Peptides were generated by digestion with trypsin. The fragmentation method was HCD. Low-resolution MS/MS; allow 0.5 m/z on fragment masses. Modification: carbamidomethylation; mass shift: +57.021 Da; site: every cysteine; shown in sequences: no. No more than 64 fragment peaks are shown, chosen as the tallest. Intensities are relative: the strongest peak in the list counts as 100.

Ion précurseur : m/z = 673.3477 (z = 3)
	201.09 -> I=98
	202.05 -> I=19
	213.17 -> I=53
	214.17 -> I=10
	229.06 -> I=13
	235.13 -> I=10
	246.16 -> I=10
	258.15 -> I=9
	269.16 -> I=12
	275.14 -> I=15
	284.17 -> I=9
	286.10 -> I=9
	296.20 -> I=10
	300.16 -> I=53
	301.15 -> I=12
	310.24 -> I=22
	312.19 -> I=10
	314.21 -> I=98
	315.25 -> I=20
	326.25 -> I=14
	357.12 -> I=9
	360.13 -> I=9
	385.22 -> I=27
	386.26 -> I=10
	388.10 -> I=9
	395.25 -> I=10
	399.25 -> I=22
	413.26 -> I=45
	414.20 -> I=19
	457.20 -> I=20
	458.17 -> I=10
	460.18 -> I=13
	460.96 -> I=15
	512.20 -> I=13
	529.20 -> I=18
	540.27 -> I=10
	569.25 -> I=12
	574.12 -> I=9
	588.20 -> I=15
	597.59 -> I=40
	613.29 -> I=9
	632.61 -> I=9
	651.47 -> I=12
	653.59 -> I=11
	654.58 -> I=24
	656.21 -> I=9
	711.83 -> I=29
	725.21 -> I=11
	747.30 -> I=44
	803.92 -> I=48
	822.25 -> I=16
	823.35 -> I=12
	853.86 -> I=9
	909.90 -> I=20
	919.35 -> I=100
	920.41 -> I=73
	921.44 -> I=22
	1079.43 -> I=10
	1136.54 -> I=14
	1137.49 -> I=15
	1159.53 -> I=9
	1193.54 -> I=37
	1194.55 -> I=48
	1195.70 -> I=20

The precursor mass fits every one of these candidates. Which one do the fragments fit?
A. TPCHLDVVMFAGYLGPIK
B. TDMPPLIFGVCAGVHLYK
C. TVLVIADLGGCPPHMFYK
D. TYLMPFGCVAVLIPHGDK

The peptide is TVLVIADLGGCPPHMFYK (C).

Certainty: confident, 99%
Ion assignments: 201.09 is b2+ | 296.20 is b3-H2O+ | 310.24 is y2+ | 314.21 is b3+ | 395.25 is b4-H2O+ | 413.26 is b4+ | 457.20 is y3+ | 460.18 is y7++ | 540.27 is y8++ | 569.25 is y9++ or y15+++ | 588.20 is y4+ | 597.59 is y10++ | 725.21 is y5+ | 747.30 is y13++ | 822.25 is y6+ | 919.35 is y7+ | 920.41 is y7+ iso1 | 1079.43 is y8+ | 1136.54 is y9+ | 1193.54 is y10+